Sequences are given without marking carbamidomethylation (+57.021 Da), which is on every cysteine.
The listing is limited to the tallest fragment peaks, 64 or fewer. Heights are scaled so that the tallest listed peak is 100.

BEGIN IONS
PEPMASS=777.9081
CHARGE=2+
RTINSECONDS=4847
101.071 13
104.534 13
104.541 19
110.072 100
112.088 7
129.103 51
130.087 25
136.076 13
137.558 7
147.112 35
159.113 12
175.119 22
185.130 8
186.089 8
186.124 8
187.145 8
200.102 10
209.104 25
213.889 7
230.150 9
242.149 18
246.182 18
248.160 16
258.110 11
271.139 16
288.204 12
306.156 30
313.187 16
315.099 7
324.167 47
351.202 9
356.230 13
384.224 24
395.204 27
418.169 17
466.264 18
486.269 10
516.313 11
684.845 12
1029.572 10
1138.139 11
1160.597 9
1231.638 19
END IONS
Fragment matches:
147.112 y1 +K
246.182 y2 +V
516.313 y5 +NGV
1029.572 y10
1160.597 y11 +M
1231.638 y12 +A
684.845 y13++ +H
324.167 b3 +SVH
395.204 b4 +A
129.103 y1-H2O
130.087 y1-NH3
306.156 b3-H2O
159.113 a2
209.104 int HA
242.149 int LQ
271.139 int NGV
101.071 Q immonium
110.072 H immonium
Proposed peptide: SVHAMGNLQTNGVVK (prob. 0.99)
Monoisotopic mass: 1553.7984 Da; Bonds covered: 7 of 14; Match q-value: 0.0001; Species: Bordetella bronchiseptica; Precursor neutral mass: 1553.802 Da

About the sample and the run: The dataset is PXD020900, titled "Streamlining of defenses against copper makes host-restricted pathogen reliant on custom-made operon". Organism of origin: Bordetella bronchiseptica. The sample: material: cells; medium: Stainer-Scholte medium. Protein digestion was performed with trypsin. Recorded on Q Exactive.